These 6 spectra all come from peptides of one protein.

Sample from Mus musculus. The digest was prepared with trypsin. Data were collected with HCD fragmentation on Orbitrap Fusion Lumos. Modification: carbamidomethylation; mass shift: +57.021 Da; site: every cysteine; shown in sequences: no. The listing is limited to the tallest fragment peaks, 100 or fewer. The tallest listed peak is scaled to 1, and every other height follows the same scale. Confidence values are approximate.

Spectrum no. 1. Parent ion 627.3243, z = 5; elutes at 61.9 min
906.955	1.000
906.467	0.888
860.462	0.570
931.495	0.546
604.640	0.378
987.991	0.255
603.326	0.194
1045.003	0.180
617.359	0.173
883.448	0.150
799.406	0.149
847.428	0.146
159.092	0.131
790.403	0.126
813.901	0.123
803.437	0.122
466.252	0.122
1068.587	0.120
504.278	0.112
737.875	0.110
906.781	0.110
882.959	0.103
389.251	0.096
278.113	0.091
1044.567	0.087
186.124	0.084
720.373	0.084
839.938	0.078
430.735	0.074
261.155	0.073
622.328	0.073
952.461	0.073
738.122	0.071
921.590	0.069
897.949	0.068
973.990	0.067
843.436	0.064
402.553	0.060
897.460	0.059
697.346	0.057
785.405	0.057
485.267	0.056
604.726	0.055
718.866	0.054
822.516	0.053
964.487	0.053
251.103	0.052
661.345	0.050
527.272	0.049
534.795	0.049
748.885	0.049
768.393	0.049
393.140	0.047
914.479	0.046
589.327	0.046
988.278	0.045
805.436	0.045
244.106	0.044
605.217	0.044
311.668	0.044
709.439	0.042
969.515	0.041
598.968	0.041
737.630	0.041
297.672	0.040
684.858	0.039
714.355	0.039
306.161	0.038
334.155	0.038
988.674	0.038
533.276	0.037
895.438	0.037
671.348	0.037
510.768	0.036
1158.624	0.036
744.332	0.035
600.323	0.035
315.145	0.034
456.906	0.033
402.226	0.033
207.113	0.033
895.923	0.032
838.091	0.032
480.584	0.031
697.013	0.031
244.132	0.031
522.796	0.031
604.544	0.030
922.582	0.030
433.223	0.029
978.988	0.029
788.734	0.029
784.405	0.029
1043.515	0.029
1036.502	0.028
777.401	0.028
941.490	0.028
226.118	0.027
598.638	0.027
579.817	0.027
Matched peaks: y2 (261.155); y3 (389.251); y4 (504.278); y5 (617.359); y6 (803.437); y6^2+ (402.226); y7 (860.462); y7^2+ (430.735); y8 (931.495); y8^2+ (466.252); y9 (1044.567); y9^2+ (522.796); y10 (1158.624); y10^2+ (579.817); y11^2+ (661.345); y12^2+ (718.866); y13^2+ (768.393); y15^2+ (847.428); y16^2+ (882.959); y17^2+ (964.487); y21^3+ (788.734); y23^3+ (883.448); b2 (186.124); b5 (485.267); b6 (622.328); b6^2+ (311.668); b9 (969.515); b10 (1068.587); b10^2+ (534.795); b11^2+ (603.326); b11^3+ (402.553); b12^2+ (684.858); b12^3+ (456.906); b13^2+ (720.373); b13^3+ (480.584); b14^2+ (748.885); b15^2+ (799.406); b15^3+ (533.276); b17^2+ (906.467); b17^3+ (604.640); b18^2+ (987.991); b19^2+ (1045.003); b19^3+ (697.013); b22^3+ (777.401); y2-NH3 (244.132); y7-NH3 (843.436); y8-NH3 (914.479); b15-H2O^2+ (790.403); b16-H2O^2+ (839.938); b17-H2O^2+ (897.460); b17-NH3^2+ (897.949); b18-H2O^2+ (978.988); b19-NH3^2+ (1036.502); internal GW (244.106); internal YN (278.113); internal AGW (315.145); internal DYN (393.140); imm. W (159.092); b19^3+ isotope (697.346)
Best candidate: GKVEAHFSLVHYAGTVDYNIAGWLDKNK
ID confidence: 0.99

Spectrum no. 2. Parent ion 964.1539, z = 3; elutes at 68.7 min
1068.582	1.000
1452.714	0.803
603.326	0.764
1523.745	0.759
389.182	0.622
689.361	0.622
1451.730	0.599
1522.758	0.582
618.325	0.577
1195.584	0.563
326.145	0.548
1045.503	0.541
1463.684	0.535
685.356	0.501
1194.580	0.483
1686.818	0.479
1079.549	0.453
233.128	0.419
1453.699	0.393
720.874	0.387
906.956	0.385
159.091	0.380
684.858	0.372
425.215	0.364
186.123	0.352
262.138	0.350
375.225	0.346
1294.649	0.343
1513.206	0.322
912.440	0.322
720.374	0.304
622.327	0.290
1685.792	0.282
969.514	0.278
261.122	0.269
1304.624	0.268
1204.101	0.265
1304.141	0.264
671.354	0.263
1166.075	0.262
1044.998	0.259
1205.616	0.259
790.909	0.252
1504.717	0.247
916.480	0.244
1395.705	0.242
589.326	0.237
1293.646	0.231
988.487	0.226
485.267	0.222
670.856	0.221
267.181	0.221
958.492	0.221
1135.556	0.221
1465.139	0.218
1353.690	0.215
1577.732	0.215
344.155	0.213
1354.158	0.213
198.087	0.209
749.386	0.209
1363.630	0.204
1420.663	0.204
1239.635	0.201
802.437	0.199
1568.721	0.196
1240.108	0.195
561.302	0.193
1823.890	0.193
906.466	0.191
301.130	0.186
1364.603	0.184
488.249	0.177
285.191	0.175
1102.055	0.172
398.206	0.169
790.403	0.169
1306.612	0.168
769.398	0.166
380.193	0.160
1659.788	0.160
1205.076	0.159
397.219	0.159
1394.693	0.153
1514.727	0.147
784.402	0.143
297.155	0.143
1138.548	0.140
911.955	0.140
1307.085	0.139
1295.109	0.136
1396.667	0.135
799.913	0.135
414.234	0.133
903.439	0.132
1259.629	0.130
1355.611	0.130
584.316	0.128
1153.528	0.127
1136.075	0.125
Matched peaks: y2 (262.138); y3 (375.225); y4 (561.302); y5 (618.325); y6 (689.361); y7 (802.437); y8 (916.480); y9 (1079.549); y10 (1194.580); y11 (1293.646); y12 (1394.693); y13 (1451.730); y14 (1522.758); y15 (1685.792); y16^2+ (911.955); b2 (186.123); b3 (285.191); b4 (414.234); b5 (485.267); b6 (622.327); b7 (769.398); b9 (969.514); b10 (1068.582); b11^2+ (603.326); b12^2+ (684.858); b13^2+ (720.374); b17^2+ (906.466); b19^2+ (1044.998); y6-H2O (671.354); y14-H2O (1504.717); y16-NH3^2+ (903.439); y23-H2O^2+ (1294.649); y23-NH3^2+ (1295.109); b3-H2O (267.181); b15-H2O^2+ (790.403); b15-NH3^2+ (790.909); precursor-NH3^3+ (958.492); internal HY (301.130); imm. W (159.091); b12^2+ isotope (685.356); b13^2+ isotope (720.874); b19^2+ isotope (1045.503); y10 isotope (1195.584); y12 isotope (1395.705)
Best candidate: GKVEAHFSLVHYAGTVDYNIAGWLDK
ID confidence: 0.99

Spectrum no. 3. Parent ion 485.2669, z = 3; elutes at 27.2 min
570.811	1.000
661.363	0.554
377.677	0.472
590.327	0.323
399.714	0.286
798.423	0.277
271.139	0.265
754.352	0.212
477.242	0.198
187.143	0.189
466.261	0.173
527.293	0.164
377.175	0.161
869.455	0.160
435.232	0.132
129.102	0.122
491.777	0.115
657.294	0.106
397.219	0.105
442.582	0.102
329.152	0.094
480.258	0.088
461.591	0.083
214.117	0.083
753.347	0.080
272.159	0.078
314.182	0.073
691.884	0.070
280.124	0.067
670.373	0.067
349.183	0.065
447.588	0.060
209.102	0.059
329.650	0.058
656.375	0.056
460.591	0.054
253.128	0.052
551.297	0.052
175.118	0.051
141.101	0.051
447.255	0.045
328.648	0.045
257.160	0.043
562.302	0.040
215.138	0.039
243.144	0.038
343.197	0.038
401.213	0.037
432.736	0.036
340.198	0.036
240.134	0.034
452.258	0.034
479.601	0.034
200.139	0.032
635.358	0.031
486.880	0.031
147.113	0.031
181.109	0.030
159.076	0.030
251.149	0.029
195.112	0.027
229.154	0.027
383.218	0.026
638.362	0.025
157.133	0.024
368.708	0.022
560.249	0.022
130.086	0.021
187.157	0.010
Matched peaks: y1 (175.118); y3 (349.183); y4 (477.242); y5 (590.327); y6 (661.363); y7 (798.423); y7^2+ (399.714); y8 (869.455); y8^2+ (435.232); y9^2+ (491.777); y10^2+ (527.293); y11^2+ (570.811); y12^2+ (691.884); y12^3+ (461.591); b2 (314.182); b3 (401.213); b6 (656.375); b7^2+ (397.219); b8^2+ (432.736); y11-NH3^2+ (562.302); b6-H2O (638.362); internal SA (159.076); internal AH-CO (181.109); internal AH (209.102); internal SAL (272.159); internal SALA (343.197)
Best candidate: AK[+114.0429]SALAHALQSSR
ID confidence: 0.99

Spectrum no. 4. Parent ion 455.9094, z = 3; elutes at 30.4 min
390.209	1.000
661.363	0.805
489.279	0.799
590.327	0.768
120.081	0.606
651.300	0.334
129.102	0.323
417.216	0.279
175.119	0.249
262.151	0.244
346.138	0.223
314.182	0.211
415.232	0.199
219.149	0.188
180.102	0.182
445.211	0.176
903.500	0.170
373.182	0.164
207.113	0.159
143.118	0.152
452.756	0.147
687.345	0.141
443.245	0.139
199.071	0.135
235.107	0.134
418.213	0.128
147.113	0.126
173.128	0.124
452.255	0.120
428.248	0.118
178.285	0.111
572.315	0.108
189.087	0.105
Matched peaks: y1 (175.119); y2 (262.151); y3 (390.209); y4 (489.279); y5 (590.327); y6 (661.363); y7 (903.500); y7^2+ (452.255); y3-NH3 (373.182); y5-H2O (572.315); y7-H2O^2+ (443.245); b2-H2O (199.071); b3-H2O (346.138); b4-H2O (445.211); b5-H2O (687.345); a2 (189.087); internal SF-CO (207.113); internal SF (235.107); internal K[+114.0429]A (314.182); internal K[+114.0429]AT (415.232); imm. F (120.081)
Best candidate: ESFVK[+114.0429]ATVQSR
ID confidence: 0.99

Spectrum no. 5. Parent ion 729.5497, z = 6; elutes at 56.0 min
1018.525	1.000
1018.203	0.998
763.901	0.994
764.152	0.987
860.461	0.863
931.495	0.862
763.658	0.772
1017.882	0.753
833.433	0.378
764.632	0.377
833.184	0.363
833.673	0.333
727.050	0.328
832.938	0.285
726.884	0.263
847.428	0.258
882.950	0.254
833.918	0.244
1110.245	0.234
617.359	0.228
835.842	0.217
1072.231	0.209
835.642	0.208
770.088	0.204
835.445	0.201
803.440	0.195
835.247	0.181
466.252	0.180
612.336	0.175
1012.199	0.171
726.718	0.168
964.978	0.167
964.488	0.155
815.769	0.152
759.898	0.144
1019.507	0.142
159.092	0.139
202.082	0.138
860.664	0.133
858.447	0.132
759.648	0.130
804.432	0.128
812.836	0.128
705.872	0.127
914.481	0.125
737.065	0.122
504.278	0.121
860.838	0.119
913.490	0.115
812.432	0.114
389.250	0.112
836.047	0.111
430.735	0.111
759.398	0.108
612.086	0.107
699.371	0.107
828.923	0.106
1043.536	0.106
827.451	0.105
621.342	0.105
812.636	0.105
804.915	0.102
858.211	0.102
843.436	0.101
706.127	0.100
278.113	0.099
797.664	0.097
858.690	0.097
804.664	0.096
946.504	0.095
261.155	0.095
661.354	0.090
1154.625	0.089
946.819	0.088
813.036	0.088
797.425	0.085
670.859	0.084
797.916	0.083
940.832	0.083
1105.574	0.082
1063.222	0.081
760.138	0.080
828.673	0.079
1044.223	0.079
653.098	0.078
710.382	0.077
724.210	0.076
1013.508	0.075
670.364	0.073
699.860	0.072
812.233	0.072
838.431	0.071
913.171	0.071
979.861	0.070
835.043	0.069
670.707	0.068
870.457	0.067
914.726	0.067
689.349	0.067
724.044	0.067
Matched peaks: y2 (261.155); y3 (389.250); y4 (504.278); y5 (617.359); y6 (803.440); y7 (860.461); y7^2+ (430.735); y8 (931.495); y8^2+ (466.252); y11^2+ (661.354); y15^2+ (847.428); y16^2+ (882.950); y17^2+ (964.488); b2 (202.082); b15^2+ (827.451); b17^3+ (621.342); b18^3+ (670.364); b19^3+ (699.371); b20^3+ (737.065); b21^2+ (1154.625); b21^3+ (770.088); b22^3+ (815.769); b26^3+ (946.504); b28^3+ (1017.882); b29^3+ (1072.231); b30^3+ (1110.245); y7-NH3 (843.436); y8-H2O (913.490); y8-NH3 (914.481); y13-H2O^2+ (759.398); y15-H2O^2+ (838.431); b11-NH3^2+ (612.336); precursor-NH3^6+ (726.718); imm. W (159.092); precursor-NH3^6+ isotope (726.884); precursor-NH3^6+ 2nd isotope (727.050); y13-H2O^2+ isotope (759.898)
Best candidate: SNNFQKPKPAKGKVEAHFSLVHYAGTVDYNIAGWLDKNK
ID confidence: 0.99

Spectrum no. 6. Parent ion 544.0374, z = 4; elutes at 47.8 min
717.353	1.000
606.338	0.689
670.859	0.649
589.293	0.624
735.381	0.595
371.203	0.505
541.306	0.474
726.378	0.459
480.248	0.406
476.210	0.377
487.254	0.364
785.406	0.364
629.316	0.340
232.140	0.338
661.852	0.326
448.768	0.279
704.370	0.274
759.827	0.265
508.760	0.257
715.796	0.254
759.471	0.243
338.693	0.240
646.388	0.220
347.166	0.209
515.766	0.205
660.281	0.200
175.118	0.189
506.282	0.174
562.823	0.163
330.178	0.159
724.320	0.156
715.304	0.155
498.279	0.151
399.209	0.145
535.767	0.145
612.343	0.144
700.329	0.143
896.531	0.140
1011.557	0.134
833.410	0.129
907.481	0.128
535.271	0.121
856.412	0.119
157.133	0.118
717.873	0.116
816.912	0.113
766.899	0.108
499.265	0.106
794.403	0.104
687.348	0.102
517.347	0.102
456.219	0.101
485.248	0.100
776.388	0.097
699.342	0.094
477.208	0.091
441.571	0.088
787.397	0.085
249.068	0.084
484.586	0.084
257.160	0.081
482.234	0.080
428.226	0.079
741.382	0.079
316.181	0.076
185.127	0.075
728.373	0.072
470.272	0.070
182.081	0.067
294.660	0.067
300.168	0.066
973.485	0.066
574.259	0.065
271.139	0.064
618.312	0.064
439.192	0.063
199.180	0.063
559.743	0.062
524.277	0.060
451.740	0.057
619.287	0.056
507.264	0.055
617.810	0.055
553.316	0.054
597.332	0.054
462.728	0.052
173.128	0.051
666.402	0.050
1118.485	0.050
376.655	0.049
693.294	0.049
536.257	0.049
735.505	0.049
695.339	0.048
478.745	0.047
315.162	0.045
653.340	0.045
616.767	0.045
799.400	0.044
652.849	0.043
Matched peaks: y1 (175.118); y4 (517.347); y5 (646.388); y6 (759.471); y7 (896.531); y7^2+ (448.768); y8 (1011.557); y8^2+ (506.282); y9^2+ (562.823); y10^2+ (606.338); y11^2+ (670.859); y12^2+ (735.381); y13^2+ (816.912); y16^3+ (687.348); y16^4+ (515.766); b3 (470.272); b4 (541.306); b5 (704.370); b6 (833.410); y10-H2O^2+ (597.332); y11-H2O^2+ (661.852); y12-H2O^2+ (726.378); b4-NH3 (524.277); internal K[+114.0429]NA (428.226)
Best candidate: IK[+114.0429]NAYEESLDHLETLKR
ID confidence: 0.99

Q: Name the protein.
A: Myosin-1 (Myh1, Q5SX40).